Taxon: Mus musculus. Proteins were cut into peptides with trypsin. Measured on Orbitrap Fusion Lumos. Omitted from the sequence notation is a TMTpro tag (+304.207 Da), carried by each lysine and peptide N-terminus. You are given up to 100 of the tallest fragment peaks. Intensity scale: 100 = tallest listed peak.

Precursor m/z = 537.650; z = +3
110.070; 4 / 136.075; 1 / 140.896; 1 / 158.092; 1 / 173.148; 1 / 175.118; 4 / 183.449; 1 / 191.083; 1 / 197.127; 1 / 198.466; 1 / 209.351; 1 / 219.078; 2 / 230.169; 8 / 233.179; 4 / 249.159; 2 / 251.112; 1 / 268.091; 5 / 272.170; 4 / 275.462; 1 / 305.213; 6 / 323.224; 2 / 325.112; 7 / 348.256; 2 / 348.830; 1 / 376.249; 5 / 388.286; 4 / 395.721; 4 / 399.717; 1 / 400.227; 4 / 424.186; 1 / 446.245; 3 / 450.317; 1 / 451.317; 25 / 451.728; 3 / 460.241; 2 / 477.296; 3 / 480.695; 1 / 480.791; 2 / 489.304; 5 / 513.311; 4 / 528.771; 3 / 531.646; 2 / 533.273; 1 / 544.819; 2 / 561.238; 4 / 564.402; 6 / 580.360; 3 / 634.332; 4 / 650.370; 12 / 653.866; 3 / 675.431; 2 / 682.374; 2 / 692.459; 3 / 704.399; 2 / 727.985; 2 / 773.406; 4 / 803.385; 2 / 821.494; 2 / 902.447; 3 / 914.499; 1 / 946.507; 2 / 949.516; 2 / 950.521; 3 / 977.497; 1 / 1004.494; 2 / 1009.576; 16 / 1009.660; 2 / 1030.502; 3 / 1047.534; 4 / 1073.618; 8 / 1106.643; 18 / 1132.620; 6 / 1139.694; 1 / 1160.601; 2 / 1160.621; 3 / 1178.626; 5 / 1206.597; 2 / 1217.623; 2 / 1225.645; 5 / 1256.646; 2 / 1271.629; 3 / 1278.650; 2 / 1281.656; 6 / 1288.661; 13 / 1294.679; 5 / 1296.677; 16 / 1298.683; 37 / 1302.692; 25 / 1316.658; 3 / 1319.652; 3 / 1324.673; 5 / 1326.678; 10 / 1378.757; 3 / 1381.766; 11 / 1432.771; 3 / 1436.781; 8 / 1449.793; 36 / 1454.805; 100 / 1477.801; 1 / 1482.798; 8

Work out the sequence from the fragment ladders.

A precursor at m/z 537.650 with charge 3+ means a neutral mass of 1609.928 Da.

y series, read from the C-terminus, starting from water plus a proton (19.018):
y1 451.317: +432.299 = K(+304.21)
y2 564.402: +113.085 = L/I
y3 692.459: +128.057 = Q
y4 821.494: +129.035 = E
y6 1106.643: +285.149 = a gap that could be E + R, or V + W
From the last y ion to the intact peptide (MH+): 504.29 = a gap that could be A + E, after taking off the terminal +304.21

b series, read from the N-terminus, beginning at a proton (1.007):
b1 376.249: +375.242 = A with the terminal +304.21
b3 634.332: +258.083 = a gap consistent with E + E
b? 1047.534: +413.202 = an unread stretch
b? 1160.621: +113.087 = L/I
Between the last b ion and the whole peptide (MH+ - H2O): 432.30 = K(+304.21)

Between the cleavages of b 376.249 and y 1106.643, by the precursor mass: 129.05 = E
Between the cleavages of b 634.332 and y 1106.643, by the precursor mass: 129.03 = E
Between the cleavages of b 634.332 and y 821.494, by the precursor mass: 156.12 = R

AEEREQIK is the matched peptide, and its calculated mass is 1609.928 Da. These steps cannot tell L from I.

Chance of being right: 99%
Assignments: y1 (451.317), y2 (564.402), y3 (692.459), y4 (821.494), y5++ (489.304), y6 (1106.643), b1 (376.249), b3 (634.332), b4++ (395.721), b5++ (460.241), b6 (1047.534), b7 (1160.621), y3-NH3 (675.431), y5-NH3++ (480.791), y6-H2O++ (544.819), b4-NH3 (773.406), b5-NH3 (902.447), b5-NH3++ (451.728), b6-NH3 (1030.502), a1 (348.256), a2 (477.296), a7 (1132.620), precursor-H2O+++ (531.646), whole tag (305.213)